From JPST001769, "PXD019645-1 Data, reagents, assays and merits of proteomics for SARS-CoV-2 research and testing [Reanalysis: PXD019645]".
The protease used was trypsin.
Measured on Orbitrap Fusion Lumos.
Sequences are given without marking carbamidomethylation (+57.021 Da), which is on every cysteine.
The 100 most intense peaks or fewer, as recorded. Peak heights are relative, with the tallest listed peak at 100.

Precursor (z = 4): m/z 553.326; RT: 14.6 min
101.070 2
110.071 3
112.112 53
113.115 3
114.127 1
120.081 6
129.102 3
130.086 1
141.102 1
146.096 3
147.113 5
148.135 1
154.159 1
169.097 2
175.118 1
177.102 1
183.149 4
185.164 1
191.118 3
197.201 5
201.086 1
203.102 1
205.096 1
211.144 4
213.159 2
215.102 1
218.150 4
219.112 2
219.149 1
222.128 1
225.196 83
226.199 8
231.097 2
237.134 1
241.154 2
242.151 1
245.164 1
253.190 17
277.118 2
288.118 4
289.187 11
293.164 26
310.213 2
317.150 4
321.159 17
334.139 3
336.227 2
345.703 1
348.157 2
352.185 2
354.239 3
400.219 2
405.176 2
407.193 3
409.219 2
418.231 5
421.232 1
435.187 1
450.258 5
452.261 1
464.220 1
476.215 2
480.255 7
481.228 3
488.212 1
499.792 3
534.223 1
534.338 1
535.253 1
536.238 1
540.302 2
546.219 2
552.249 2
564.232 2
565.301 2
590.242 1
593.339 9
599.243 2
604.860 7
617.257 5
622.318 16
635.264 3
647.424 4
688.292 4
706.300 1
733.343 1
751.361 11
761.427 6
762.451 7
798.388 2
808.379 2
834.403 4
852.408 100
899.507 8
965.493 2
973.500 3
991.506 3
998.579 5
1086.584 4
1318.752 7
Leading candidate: AVTHAIPALQPIVHDLFVLR
Confidence: high, 90%
Calculated monoisotopic mass: 2209.2735 Da; Explained intensity: 15%
Peak identities:
101.070	imm Q
110.071	imm H
120.081	imm F
175.118	y1
345.703	b7^2
409.219	b4
450.258	y7^2
452.261	a5
480.255	b5
499.792	y8^2
534.338	y4
593.339	b6
604.860	y10^2
647.424	y5
761.427	b8
762.451	y6
899.507	y7
998.579	y8
1318.752	y11-H2O